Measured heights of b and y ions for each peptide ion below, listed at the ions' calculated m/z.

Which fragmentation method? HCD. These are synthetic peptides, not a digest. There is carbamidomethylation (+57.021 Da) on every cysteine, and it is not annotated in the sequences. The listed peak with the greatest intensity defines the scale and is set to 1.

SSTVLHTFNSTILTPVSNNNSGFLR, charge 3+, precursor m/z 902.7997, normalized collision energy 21
Masse 175.119, Int. 0.05 "y1";
Masse 288.203, Int. 0.02 "y2";
Masse 435.271, Int. 0.01 "y3";
Masse 492.293, Int. 0.03 "y4";
Masse 504.746, Int. 0.02 "y9^2";
Masse 588.288, Int. 0.06 "b11^2";
Masse 602.807, Int. 0.88 "y11^2";
Masse 644.830, Int. 0.21 "b12^2";
Masse 653.331, Int. 0.25 "y12^2";
Masse 693.368, Int. 0.08 "y6";
Masse 701.372, Int. 0.23 "b13^2";
Masse 709.873, Int. 0.07 "y13^2";
Masse 726.378, Int. 0.03 "b7";
Masse 751.896, Int. 0.47 "b14^2";
Masse 766.415, Int. 0.02 "y14^2";
Masse 800.422, Int. 0.03 "b15^2";
Masse 807.411, Int. 0.03 "y7";
Masse 849.957, Int. 0.05 "b16^2";
Masse 873.446, Int. 0.01 "b8";
Masse 893.473, Int. 0.03 "b17^2";
Masse 921.454, Int. 0.09 "y8";
Masse 987.489, Int. 0.02 "b9";
Masse 1007.516, Int. 0.01 "b19^2";
Masse 1008.486, Int. 0.18 "y9";
Masse 1074.521, Int. 0.02 "b10";
Masse 1107.554, Int. 0.04 "y10";
Masse 1175.569, Int. 0.07 "b11";
Masse 1204.607, Int. 1.00 "y11";
Masse 1288.653, Int. 0.13 "b12";
Masse 1305.655, Int. 0.16 "y12";
Masse 1401.737, Int. 0.10 "b13";
Masse 1418.739, Int. 0.07 "y13";
Masse 1502.785, Int. 0.18 "b14"

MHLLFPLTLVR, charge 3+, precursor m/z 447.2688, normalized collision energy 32
Masse 175.119, Int. 0.21 "y1";
Masse 269.107, Int. 0.26 "b2";
Masse 274.187, Int. 0.12 "y2";
Masse 349.732, Int. 0.06 "y6^2";
Masse 382.191, Int. 0.38 "b3";
Masse 387.271, Int. 0.18 "y3";
Masse 488.319, Int. 1.00 "y4";
Masse 495.275, Int. 0.27 "b4";
Masse 601.403, Int. 0.24 "y5";
Masse 642.343, Int. 0.55 "b5";
Masse 698.456, Int. 0.17 "y6"

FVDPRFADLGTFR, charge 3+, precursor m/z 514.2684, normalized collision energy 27
Masse 175.119, Int. 0.03 "y1";
Masse 247.144, Int. 0.07 "b2";
Masse 362.171, Int. 0.04 "b3";
Masse 480.257, Int. 0.05 "y4";
Masse 590.317, Int. 1.00 "y10^2";
Masse 593.341, Int. 0.04 "y5";
Masse 647.831, Int. 0.13 "y11^2";
Masse 697.365, Int. 0.06 "y12^2";
Masse 708.367, Int. 0.01 "y6";
Masse 948.457, Int. 0.01 "b8"

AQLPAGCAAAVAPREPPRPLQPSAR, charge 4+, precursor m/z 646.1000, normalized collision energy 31
Masse 175.119, Int. 0.01 "y1";
Masse 200.103, Int. 0.44 "b2";
Masse 313.187, Int. 0.09 "b3";
Masse 410.240, Int. 0.01 "b4";
Masse 430.241, Int. 0.01 "y4";
Masse 481.277, Int. 0.01 "b5";
Masse 524.630, Int. 0.01 "y14^3";
Masse 557.653, Int. 0.01 "y15^3";
Masse 559.825, Int. 0.13 "y10^2";
Masse 581.332, Int. 0.01 "y16^3";
Masse 605.011, Int. 0.01 "y17^3";
Masse 624.346, Int. 0.01 "y11^2";
Masse 628.690, Int. 0.02 "y18^3";
Masse 682.034, Int. 0.02 "y19^3";
Masse 698.329, Int. 0.01 "b7";
Masse 701.041, Int. 0.11 "y20^3";
Masse 724.720, Int. 0.10 "y21^3";
Masse 750.923, Int. 0.01 "y13^2";
Masse 757.071, Int. 1.00 "y22^3";
Masse 768.436, Int. 0.01 "y7";
Masse 786.442, Int. 0.01 "y14^2";
Masse 794.766, Int. 0.16 "y23^3";
Masse 907.013, Int. 0.01 "y17^2";
Masse 1051.058, Int. 0.01 "y20^2"

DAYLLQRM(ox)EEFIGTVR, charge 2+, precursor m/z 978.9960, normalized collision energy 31
Masse 175.119, Int. 0.89 "y1";
Masse 274.187, Int. 0.11 "y2";
Masse 350.135, Int. 0.75 "b3";
Masse 432.257, Int. 0.35 "y4";
Masse 463.219, Int. 0.42 "b4";
Masse 545.341, Int. 0.09 "y5";
Masse 576.303, Int. 0.07 "b5";
Masse 692.409, Int. 0.68 "y6";
Masse 821.452, Int. 0.46 "y7";
Masse 860.462, Int. 0.26 "b7";
Masse 921.483, Int. 1.00 "y15^2";
Masse 950.494, Int. 0.21 "y8";
Masse 1097.530, Int. 0.08 "y9";
Masse 1136.541, Int. 0.11 "b9";
Masse 1265.583, Int. 0.22 "b10"

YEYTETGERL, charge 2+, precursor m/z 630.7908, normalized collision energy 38
Masse 288.203, Int. 0.12 "y2";
Masse 293.113, Int. 0.60 "b2";
Masse 417.246, Int. 0.01 "y3";
Masse 456.177, Int. 0.02 "b3";
Masse 474.267, Int. 0.19 "y4";
Masse 575.315, Int. 0.54 "y5";
Masse 704.357, Int. 0.42 "y6";
Masse 805.405, Int. 0.73 "y7";
Masse 968.468, Int. 1.00 "y8";
Masse 1097.511, Int. 0.22 "y9"

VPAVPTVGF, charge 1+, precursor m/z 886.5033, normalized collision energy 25
Masse 197.128, Int. 0.01 "b2";
Masse 223.108, Int. 0.01 "y2";
Masse 268.166, Int. 0.14 "b3";
Masse 322.176, Int. 0.04 "y3";
Masse 367.234, Int. 0.21 "b4";
Masse 423.224, Int. 0.01 "y4";
Masse 464.287, Int. 0.02 "b5";
Masse 520.277, Int. 1.00 "y5";
Masse 565.334, Int. 0.09 "b6";
Masse 619.345, Int. 0.06 "y6";
Masse 664.403, Int. 0.22 "b7";
Masse 690.382, Int. 0.01 "y7";
Masse 721.424, Int. 0.04 "b8";
Masse 787.435, Int. 0.04 "y8"

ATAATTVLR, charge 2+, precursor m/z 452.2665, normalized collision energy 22
Masse 173.092, Int. 0.44 "b2";
Masse 175.119, Int. 0.15 "y1";
Masse 244.129, Int. 0.10 "b3";
Masse 288.203, Int. 0.11 "y2";
Masse 315.166, Int. 0.18 "b4";
Masse 366.224, Int. 0.07 "y7^2";
Masse 387.271, Int. 0.07 "y3";
Masse 416.748, Int. 0.16 "y8^2";
Masse 488.319, Int. 0.26 "y4";
Masse 589.367, Int. 0.62 "y5";
Masse 660.404, Int. 0.50 "y6";
Masse 731.441, Int. 1.00 "y7"

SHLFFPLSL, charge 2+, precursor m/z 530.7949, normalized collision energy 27
Masse 132.102, Int. 0.25 "y1";
Masse 219.134, Int. 1.00 "y2";
Masse 225.098, Int. 0.11 "b2";
Masse 332.218, Int. 0.02 "y3";
Masse 338.182, Int. 0.15 "b3";
Masse 365.190, Int. 0.46 "b6^2";
Masse 421.732, Int. 0.05 "b7^2";
Masse 429.271, Int. 0.17 "y4";
Masse 465.248, Int. 0.12 "b8^2";
Masse 485.251, Int. 0.21 "b4";
Masse 576.339, Int. 0.02 "y5";
Masse 632.319, Int. 0.92 "b5";
Masse 729.372, Int. 0.13 "b6";
Masse 842.456, Int. 0.63 "b7";
Masse 929.488, Int. 0.12 "b8"

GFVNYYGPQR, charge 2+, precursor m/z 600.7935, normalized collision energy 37
Masse 175.119, Int. 0.26 "y1";
Masse 205.097, Int. 0.60 "b2";
Masse 303.178, Int. 0.02 "y2";
Masse 304.166, Int. 0.10 "b3";
Masse 310.661, Int. 0.01 "y5^2";
Masse 392.193, Int. 0.01 "y6^2";
Masse 400.230, Int. 0.19 "y3";
Masse 418.208, Int. 0.03 "b4";
Masse 449.214, Int. 0.01 "y7^2";
Masse 457.252, Int. 0.91 "y4";
Masse 581.272, Int. 0.03 "b5";
Masse 620.315, Int. 1.00 "y5";
Masse 744.335, Int. 0.01 "b6";
Masse 783.378, Int. 0.54 "y6";
Masse 897.421, Int. 0.90 "y7";
Masse 898.409, Int. 0.27 "b8";
Masse 996.490, Int. 0.24 "y8"